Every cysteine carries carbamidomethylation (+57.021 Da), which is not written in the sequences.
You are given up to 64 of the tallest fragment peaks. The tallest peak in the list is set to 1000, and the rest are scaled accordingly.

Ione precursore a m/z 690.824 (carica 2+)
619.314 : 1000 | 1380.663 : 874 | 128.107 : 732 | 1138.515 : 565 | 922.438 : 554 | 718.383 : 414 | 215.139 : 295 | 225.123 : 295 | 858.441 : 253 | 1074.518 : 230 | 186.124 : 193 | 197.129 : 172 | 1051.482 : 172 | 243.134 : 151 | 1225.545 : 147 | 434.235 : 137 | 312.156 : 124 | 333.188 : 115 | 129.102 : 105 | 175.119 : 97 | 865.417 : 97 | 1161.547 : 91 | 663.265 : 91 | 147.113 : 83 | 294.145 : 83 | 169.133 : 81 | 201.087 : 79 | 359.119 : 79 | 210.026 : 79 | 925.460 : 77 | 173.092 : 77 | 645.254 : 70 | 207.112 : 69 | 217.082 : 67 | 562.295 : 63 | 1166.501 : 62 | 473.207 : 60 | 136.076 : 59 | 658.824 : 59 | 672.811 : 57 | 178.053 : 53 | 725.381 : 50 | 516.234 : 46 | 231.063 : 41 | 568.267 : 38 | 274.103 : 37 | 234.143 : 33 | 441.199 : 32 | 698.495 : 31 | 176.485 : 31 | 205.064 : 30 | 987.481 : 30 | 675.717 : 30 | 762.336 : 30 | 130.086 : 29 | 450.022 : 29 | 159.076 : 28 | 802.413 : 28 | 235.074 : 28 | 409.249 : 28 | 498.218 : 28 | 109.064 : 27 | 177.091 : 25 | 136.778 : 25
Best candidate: (ac)-LSSEGM(ox)VGQTSAR (confidence 0.80)
Neutral mass: 1379.633 Da
Marked peaks: 619.314 [y6]; 128.107 [a1]; 1138.515 [y11]; 922.438 [y9]; 718.383 [y7]; 215.139 [a2]; 225.123 [b2-H2O]; 858.441 [y9-CH4SO]; 1074.518 [y11-CH4SO]; 1051.482 [y10]; 243.134 [b2]; 1225.545 [y12]; 434.235 [y4]; 312.156 [b3-H2O]; 333.188 [y3]; 175.119 [y1]; 865.417 [y8]; 1161.547 [y12-CH4SO]; 663.265 [b6]; 645.254 [b6-H2O]; 217.082 [int. SE]; 562.295 [y5]; 658.824 [prec-CH4SO^2]; 516.234 [b5]; 274.103 [int. SEG]; 441.199 [b4-H2O]; 205.064 [int. GM(ox)]; 987.481 [y10-CH4SO]; 762.336 [b7]; 159.076 [int. SA]; 498.218 [b5-H2O]

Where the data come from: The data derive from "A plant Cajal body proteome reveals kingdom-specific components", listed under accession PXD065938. The sample was taken from Nicotiana benthamiana. The sample: material: leaf nuclear fractions and isolated Cajal bodies; extract: fluorescence-activated sorted nuclei and particles, crosslink reversed; method: label-free, Orbitrap Exploris 480, top20 HCD; pooled peak list. Protease used: trypsin. Fragment m/z values are singly charged equivalents where a charge could be assigned, and as recorded otherwise.